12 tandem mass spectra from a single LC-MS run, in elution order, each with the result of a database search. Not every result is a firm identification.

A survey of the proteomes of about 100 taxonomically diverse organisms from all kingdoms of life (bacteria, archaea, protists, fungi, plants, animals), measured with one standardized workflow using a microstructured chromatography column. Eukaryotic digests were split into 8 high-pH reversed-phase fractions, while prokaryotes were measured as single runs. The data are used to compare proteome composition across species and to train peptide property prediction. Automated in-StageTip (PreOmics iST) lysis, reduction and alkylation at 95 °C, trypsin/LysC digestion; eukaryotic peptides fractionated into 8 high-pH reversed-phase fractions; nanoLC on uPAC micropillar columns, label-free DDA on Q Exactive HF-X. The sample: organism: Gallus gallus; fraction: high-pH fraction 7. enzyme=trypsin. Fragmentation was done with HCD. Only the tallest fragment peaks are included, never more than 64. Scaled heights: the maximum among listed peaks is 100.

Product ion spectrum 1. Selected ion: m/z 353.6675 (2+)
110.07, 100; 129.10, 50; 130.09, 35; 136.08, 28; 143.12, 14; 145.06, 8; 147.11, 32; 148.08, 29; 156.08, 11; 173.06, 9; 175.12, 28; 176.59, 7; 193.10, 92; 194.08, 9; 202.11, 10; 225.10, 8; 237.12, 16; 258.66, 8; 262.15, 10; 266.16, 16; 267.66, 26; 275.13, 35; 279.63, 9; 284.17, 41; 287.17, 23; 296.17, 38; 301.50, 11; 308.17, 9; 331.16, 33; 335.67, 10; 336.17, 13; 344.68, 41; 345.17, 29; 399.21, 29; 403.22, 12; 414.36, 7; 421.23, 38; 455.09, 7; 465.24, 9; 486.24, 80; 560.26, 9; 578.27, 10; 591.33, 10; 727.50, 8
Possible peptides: none found

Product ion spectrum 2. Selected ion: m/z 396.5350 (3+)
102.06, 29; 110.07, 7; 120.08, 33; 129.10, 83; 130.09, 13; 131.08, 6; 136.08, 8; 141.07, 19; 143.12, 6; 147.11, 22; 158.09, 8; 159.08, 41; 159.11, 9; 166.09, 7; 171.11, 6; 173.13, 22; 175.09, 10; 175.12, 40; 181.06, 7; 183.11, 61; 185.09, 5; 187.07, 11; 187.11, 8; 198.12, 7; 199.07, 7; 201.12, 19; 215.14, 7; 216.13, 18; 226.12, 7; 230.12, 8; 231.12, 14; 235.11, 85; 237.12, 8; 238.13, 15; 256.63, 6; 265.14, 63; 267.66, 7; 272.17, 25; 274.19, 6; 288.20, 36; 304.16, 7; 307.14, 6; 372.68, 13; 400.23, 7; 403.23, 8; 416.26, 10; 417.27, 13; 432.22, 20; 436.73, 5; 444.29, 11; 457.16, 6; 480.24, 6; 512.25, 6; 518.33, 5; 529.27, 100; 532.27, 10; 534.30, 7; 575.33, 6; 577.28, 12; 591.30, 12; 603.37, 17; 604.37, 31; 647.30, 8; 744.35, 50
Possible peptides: {"EVSKPDEDLR": "99%"}
Chemical formula: C49H82N14O20 | Precursor mass error: +0.2 ppm | Intensity explained: 20% | Organism: Gallus gallus
What each peak is: 744.35 is y6, 175.12 is y1, 288.20 is y2, 102.06 is a1, 201.12 is a2, 372.68 is y6 2+, 532.27 is y4, 647.30 is y5, 403.23 is y3, 158.09 is y1-NH3, 480.24 is y8 2+, 436.73 is y7 2+

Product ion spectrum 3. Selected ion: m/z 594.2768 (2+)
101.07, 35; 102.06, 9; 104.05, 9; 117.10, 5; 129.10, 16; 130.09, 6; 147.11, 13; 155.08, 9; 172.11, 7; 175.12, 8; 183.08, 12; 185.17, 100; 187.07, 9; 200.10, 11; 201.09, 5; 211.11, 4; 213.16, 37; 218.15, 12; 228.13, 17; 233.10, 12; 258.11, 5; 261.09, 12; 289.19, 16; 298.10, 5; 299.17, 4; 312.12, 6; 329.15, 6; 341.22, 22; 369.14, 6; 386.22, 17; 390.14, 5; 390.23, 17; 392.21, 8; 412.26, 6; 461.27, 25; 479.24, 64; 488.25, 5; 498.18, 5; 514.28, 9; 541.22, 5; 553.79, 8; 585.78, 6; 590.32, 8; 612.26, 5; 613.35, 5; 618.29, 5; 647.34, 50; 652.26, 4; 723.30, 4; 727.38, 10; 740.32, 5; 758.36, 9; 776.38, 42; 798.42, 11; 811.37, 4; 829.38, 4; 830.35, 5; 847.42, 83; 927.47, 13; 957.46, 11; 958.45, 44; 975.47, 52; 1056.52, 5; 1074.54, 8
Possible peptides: {"MEEANVQPNR": "90%"}
Chemical formula: C47H78N16O18S | Precursor mass error: -0.9 ppm | Intensity explained: 16%
What each peak is: 101.07 is imm(Q), 386.22 is y3, 927.47 is y8, 233.10 is a2, 261.09 is b2, 798.42 is y7, 727.38 is y6, 514.28 is y4, 104.05 is imm(M), 102.06 is imm(E), 175.12 is y1, 613.35 is y5, 390.14 is b3, 1056.52 is y9
Probable second peptide in the scan: IVQAEGEATAAK (2+, m/z 594.32): 147.11 is y1, 213.16 is b2, 218.15 is y2, 289.19 is y3, 341.22 is b3, 390.23 is y4, 412.26 is b4, 461.27 is y5, 590.32 is y6, 647.34 is y7, 776.38 is y8, 847.42 is y9, 975.47 is y10, 1074.54 is y11

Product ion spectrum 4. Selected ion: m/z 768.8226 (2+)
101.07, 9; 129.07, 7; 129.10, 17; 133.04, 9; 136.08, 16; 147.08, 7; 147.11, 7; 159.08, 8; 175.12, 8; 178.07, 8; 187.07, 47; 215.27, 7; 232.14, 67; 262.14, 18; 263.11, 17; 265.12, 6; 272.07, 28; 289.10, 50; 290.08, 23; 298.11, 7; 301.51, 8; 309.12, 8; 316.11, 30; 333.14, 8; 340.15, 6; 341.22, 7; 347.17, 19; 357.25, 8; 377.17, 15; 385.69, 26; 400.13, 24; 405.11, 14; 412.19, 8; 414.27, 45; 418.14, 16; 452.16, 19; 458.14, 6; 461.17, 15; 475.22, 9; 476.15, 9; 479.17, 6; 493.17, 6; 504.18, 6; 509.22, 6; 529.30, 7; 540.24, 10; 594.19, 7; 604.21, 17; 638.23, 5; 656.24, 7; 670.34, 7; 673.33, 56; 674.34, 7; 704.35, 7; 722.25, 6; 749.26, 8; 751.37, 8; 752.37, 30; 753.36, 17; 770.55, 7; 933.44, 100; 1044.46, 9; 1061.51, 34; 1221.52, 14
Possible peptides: {"GEEC[Carbamidomethyl]QYPPTQDGR": "99%"}
Chemical formula: C62H93N19O25S | Precursor mass error: -0.3 ppm | Intensity explained: 67% | Organism: Gallus gallus
What each peak is: 933.44 is y8, 232.14 is y2, 673.33 is y6, 289.10 is int C[Carbamidomethyl]Q, 187.07 is b2, 1061.51 is y9, 316.11 is b3, 752.37 is y7-H2O, 272.07 is int EC[Carbamidomethyl]-H2O, 385.69 is y7 2+, 400.13 is int EC[Carbamidomethyl]Q-H2O, 290.08 is int EC[Carbamidomethyl], 347.17 is y3, 452.16 is int C[Carbamidomethyl]QY, 604.21 is b5, 753.36 is y7-NH3, 136.08 is imm(Y), 418.14 is int EC[Carbamidomethyl]Q, 1221.52 is y10, 476.15 is b4, 101.07 is imm(Q), 475.22 is y4, 133.04 is imm(C(cam)), 175.12 is y1, 749.26 is b6-H2O, 159.08 is a2, 298.11 is b3-H2O, 458.14 is b4-H2O

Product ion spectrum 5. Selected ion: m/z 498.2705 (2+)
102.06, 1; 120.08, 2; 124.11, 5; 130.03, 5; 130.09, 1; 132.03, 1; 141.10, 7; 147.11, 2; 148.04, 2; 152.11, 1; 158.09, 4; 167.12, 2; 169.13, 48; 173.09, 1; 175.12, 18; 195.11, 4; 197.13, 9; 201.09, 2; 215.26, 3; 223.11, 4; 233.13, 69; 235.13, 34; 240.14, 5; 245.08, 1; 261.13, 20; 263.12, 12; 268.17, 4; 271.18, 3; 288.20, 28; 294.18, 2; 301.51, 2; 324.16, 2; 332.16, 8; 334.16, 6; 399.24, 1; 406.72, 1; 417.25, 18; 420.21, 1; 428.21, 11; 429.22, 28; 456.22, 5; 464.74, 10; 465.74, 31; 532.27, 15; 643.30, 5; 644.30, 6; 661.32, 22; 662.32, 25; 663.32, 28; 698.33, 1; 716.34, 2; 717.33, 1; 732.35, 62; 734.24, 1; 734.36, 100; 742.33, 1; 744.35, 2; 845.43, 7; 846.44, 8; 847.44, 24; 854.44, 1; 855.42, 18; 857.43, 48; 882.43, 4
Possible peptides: none found

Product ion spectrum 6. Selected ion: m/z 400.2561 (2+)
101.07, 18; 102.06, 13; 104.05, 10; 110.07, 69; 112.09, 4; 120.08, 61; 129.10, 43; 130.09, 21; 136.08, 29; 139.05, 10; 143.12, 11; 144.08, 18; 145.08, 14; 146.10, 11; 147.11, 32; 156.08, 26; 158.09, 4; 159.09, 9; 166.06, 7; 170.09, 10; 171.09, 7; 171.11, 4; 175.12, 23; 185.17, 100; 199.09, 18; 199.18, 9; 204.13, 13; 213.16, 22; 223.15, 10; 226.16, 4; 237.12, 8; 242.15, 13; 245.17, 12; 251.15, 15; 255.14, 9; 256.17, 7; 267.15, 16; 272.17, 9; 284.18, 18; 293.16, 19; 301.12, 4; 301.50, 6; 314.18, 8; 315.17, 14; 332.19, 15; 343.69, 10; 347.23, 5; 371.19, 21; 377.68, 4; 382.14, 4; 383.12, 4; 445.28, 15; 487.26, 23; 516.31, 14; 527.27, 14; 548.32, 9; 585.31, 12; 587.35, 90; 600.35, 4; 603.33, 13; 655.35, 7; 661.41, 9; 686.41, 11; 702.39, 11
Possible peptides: {"IVAALQGK": "55%", "LVAALQGK": "40%"}
The I/L forms fit the peaks equally well.
What each peak is, assuming the first: 185.17 is a2, 587.35 is y6, 129.10 is y1-H2O, 147.11 is y1, 213.16 is b2, 130.09 is y1-NH3, 101.07 is imm(Q), 445.28 is y4, 332.19 is y3, 315.17 is y3-NH3, 516.31 is y5, 204.13 is y2, 242.15 is int VAA, 314.18 is y3-H2O, 256.17 is int AAL

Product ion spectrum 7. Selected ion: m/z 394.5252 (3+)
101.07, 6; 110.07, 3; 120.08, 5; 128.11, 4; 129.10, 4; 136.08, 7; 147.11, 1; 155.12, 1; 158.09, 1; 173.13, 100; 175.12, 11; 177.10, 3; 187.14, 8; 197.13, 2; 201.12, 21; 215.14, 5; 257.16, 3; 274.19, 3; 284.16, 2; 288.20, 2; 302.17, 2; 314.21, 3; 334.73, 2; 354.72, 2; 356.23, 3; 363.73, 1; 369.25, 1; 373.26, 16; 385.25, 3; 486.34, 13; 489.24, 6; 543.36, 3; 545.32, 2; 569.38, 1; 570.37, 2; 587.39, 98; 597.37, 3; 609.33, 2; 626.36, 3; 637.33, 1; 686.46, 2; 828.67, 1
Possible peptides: no peptide assigned

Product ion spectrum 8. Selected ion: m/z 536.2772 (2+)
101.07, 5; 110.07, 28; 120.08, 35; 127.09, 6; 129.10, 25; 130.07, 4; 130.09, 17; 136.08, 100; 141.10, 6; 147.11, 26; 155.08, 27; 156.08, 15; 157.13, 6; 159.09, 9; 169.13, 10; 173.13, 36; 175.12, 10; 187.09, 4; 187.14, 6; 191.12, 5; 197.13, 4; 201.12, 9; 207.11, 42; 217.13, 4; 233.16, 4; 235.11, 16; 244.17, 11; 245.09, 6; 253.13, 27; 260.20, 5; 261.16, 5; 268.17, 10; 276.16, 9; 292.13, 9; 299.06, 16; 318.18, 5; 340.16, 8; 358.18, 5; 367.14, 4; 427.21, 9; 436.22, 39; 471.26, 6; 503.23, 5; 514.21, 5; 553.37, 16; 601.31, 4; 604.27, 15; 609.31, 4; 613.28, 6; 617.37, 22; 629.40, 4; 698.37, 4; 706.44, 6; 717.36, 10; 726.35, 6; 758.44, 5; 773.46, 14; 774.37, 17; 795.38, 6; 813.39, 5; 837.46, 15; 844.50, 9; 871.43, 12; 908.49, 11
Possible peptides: {"YAGYPM[Oxidation]LIK": "65%", "another sequence or form": "35%"}
What each peak is: 136.08 is imm(Y), 207.11 is a2, 147.11 is y1, 129.10 is y1-H2O, 617.37 is y5, 130.09 is y1-NH3, 553.37 is y5-CH4SO, 235.11 is b2, 837.46 is y7, 773.46 is y7-CH4SO, 908.49 is y8, 292.13 is b3, 471.26 is int PM[Oxidation]LI, 260.20 is y2, 358.18 is int PM[Oxidation]L

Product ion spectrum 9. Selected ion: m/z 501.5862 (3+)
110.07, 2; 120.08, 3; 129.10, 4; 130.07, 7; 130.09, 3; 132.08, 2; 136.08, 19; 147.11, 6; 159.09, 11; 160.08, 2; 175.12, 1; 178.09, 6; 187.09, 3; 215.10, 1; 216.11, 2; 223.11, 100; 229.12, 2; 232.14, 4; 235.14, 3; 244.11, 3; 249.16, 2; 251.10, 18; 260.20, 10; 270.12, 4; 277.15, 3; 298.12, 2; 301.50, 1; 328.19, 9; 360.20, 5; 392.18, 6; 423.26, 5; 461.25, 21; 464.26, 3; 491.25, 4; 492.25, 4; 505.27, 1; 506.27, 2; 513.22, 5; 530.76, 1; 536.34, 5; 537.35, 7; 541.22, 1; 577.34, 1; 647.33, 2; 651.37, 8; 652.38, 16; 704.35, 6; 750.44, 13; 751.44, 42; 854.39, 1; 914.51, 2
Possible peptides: no confident match

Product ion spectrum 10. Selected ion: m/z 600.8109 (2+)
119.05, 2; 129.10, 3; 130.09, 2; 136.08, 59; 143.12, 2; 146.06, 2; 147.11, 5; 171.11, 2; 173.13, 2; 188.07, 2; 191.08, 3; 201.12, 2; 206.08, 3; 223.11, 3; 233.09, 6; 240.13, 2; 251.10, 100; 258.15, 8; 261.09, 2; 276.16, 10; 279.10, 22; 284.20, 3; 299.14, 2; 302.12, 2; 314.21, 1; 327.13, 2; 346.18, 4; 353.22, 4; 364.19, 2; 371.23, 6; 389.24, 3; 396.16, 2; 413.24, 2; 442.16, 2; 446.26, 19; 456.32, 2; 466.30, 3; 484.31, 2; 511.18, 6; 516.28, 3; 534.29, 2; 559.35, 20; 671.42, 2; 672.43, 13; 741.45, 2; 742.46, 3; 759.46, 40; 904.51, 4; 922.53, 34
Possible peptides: {"DYYSILGIEK": "99%"}
Chemical formula: C56H85N11O18 | Precursor mass error: -0.1 ppm | Intensity explained: 89% | Organism: Gallus gallus
What each peak is: 251.10 is a2, 136.08 is imm(Y), 759.46 is y7, 922.53 is y8, 279.10 is b2, 559.35 is y5, 446.26 is y4, 672.43 is y6, 276.16 is y2, 258.15 is y2-H2O, 371.23 is y3-H2O, 511.18 is b4-H2O, 147.11 is y1, 904.51 is y8-H2O, 346.18 is int YSI-H2O, 284.20 is int ILG, 389.24 is y3, 129.10 is y1-H2O, 413.24 is int LGIE, 171.11 is int LG, 299.14 is int YY-CO, 442.16 is b3, 534.29 is y9-H2O 2+, 130.09 is y1-NH3, 201.12 is int SI, 741.45 is y7-H2O, 364.19 is int YSI, 143.12 is int LG-CO, 261.09 is b2-H2O, 173.13 is int SI-CO, 327.13 is int YY, 314.21 is int SIL

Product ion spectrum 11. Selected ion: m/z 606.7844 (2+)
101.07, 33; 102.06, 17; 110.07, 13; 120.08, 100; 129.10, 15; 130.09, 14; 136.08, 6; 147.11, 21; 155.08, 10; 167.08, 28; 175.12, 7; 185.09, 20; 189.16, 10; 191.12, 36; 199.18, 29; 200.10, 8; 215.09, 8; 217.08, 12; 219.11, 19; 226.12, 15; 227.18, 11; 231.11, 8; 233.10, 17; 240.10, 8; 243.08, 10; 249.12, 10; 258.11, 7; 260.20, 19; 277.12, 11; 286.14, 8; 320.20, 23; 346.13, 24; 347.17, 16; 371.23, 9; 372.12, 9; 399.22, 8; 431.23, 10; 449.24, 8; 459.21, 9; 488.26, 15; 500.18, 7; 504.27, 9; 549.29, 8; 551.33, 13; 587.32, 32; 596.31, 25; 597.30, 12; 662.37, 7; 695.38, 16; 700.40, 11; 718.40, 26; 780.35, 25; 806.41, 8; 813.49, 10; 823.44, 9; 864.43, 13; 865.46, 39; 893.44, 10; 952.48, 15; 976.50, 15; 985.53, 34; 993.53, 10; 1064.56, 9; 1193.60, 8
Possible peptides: unknown
Some peaks fit a peptide that may have been co-isolated: LLGDLLPESVR (2+, m/z 606.35): 175.12 is y1, 227.18 is b2, 399.22 is b4, 587.32 is y5, 700.40 is y6, 813.49 is y7, 985.53 is y9

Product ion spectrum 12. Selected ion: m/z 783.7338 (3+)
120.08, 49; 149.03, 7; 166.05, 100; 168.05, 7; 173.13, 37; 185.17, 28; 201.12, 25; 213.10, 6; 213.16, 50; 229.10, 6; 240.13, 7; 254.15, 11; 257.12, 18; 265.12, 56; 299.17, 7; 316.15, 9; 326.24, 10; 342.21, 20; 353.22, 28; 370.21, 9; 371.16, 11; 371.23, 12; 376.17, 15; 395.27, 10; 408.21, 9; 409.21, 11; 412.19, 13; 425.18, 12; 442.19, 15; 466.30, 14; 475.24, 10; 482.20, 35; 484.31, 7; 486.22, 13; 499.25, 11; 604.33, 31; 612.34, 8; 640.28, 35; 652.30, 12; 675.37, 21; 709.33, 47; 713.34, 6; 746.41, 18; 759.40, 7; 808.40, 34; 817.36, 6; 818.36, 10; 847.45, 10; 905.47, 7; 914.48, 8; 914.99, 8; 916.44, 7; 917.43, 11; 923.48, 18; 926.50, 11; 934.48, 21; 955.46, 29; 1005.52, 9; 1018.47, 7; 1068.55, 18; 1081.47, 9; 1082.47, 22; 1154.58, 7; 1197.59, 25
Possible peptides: no peptide assigned